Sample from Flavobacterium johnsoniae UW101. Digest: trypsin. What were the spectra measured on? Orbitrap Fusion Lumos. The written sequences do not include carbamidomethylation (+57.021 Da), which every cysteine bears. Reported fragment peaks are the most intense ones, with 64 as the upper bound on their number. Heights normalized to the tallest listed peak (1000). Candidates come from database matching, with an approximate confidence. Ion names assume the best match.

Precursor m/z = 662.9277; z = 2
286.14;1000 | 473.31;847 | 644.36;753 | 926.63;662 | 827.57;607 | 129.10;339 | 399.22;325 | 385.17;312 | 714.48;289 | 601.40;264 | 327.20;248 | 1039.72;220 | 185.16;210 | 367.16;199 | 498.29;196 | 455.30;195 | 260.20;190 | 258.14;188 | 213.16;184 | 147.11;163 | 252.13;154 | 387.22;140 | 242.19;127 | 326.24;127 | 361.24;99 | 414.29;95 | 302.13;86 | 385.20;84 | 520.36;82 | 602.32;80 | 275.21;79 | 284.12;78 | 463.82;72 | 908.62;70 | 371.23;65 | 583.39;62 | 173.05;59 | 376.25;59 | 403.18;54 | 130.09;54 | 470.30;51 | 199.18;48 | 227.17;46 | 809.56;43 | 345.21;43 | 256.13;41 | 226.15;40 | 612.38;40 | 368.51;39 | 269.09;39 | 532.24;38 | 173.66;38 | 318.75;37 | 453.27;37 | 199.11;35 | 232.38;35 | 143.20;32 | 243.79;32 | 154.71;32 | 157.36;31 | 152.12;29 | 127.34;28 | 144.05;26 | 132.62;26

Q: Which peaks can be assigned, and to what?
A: y1 = 147.11 | y2 = 275.21 | y3 = 376.25 | y4 = 473.31 | y5 = 601.40 | y6 = 714.48 | y7 = 827.57 | y7(2+) = 414.29 | y8 = 926.63 | y8(2+) = 463.82 | y9 = 1039.72 | y9(2+) = 520.36 | b2 = 173.05 | b3 = 286.14 | b4 = 399.22 | b5 = 498.29 | y1-18 = 129.10 | y1-17 = 130.09 | y4-18 = 455.30 | y5-18 = 583.39 | y7-18 = 809.56 | y8-18 = 908.62 | a3 = 258.14 | a4 = 371.23 | a5 = 470.30 | int(IV-28) = 185.16 | int(PT) = 199.11 | int(II-28) = 199.18 | int(IV) = 213.16 | int(KP) = 226.15 | int(II) = 227.17 | int(IK) = 242.19 | int(IIV) = 326.24 | int(KPT) = 327.20

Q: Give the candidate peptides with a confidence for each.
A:
* N(deam)GIIVIIKPTKK	almost certain, 99%

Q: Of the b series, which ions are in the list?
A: b2, b3, b4 and b5.